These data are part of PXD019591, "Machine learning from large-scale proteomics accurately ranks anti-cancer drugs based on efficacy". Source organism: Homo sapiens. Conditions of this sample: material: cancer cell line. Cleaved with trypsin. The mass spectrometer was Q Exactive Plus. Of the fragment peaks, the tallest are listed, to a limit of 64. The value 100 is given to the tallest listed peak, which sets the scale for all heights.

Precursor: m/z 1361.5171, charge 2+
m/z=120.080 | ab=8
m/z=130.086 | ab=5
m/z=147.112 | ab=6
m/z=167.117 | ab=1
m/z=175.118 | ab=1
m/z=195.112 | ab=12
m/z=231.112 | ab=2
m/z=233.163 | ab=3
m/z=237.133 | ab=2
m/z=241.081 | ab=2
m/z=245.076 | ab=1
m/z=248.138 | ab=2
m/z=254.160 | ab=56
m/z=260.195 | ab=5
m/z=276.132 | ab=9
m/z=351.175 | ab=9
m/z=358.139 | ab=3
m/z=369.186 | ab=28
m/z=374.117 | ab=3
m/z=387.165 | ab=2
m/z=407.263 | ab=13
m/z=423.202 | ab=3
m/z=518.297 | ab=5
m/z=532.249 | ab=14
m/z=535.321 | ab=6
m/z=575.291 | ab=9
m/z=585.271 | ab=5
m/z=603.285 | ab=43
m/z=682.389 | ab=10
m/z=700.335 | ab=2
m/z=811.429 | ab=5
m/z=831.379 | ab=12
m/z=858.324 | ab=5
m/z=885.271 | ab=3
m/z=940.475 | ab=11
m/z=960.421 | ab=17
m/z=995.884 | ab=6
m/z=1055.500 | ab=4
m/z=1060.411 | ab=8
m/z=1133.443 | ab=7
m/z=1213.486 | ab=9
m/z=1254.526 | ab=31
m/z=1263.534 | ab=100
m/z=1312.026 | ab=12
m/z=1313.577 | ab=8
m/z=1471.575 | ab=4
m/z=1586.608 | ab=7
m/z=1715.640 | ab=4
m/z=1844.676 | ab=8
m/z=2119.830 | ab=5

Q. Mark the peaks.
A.
immonium F	120.080
y1-17	130.086
y1	147.112
b2-17	237.133
internal-DE	245.076
internal-FQ-28	248.138
b2	254.160
y2	260.195
internal-FQ	276.132
b3-18	351.175
internal-PME	358.139
b3	369.186
internal-DEE	374.117
y3	407.263
internal-FQF	423.202
y4-17	518.297
b4	532.249
y4	535.321
a5	575.291
b5-18	585.271
b5	603.285
y5	682.389
b6	700.335
y6	811.429
b7	831.379
y7	940.475
b8	960.421
y8	1055.500
y10	1313.577

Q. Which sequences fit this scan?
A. RPDYAPMES(+79.97)S(+79.97)DEEDEEFQFIK, probability 0.99

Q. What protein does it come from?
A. Microfibrillar-associated protein 1 (MFAP1, P55081), residues 44 to 64.

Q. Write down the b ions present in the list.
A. b2, b3, b4, b5, b6, b7 and b8.

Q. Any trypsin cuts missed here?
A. No missed cleavages.

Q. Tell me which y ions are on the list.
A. y1, y2, y3, y4, y5, y6, y7, y8 and y10.